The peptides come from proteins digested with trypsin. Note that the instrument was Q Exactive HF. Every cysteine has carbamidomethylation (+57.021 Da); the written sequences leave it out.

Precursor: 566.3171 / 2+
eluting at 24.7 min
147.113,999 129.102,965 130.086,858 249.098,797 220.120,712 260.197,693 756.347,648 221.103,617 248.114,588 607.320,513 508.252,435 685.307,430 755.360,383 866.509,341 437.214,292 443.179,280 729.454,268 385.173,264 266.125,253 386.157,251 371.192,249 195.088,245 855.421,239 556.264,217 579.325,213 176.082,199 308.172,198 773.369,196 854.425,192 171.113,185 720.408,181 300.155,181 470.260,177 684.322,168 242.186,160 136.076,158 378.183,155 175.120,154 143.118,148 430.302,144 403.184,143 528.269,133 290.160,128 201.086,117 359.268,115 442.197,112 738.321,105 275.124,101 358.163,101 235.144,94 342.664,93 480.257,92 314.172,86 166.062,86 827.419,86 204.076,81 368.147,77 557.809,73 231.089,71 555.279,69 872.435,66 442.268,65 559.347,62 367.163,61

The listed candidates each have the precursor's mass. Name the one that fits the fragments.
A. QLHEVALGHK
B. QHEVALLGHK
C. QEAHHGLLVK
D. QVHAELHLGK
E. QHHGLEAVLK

QHHGLEAVLK, option E. How many b and y ions match? 3 for A, 3 for B, 3 for C, 1 for D and 11 for E.

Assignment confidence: very high, 99%
Ions assigned:
y1	147.113
y1-H2O	129.102
y1-NH3	130.086
b2-NH3	249.098
y2	260.197
b7-NH3	756.347
b2-H2O	248.114
b6-NH3	685.307
b7-H2O	755.360
y8	866.509
HGLE internal	437.214
b4-NH3	443.179
y7	729.454
b3-H2O	385.173
b2	266.125
b3-NH3	386.157
GLEA internal	371.192
HG internal	195.088
b5-NH3	556.264
HGL internal	308.172
b7	773.369
b8-H2O	854.425
GL internal	171.113
GLE internal	300.155
b6-H2O	684.322
y2-H2O	242.186
b7-H2O++	378.183
GL-CO internal	143.118
y4	430.302
b3	403.184
EA internal	201.086
y3	359.268
b4-H2O	442.197
HH internal	275.124
b6-H2O++	342.664
LEA internal	314.172
precursor-NH3++	557.809
b5-H2O	555.279
b8	872.435
y5	559.347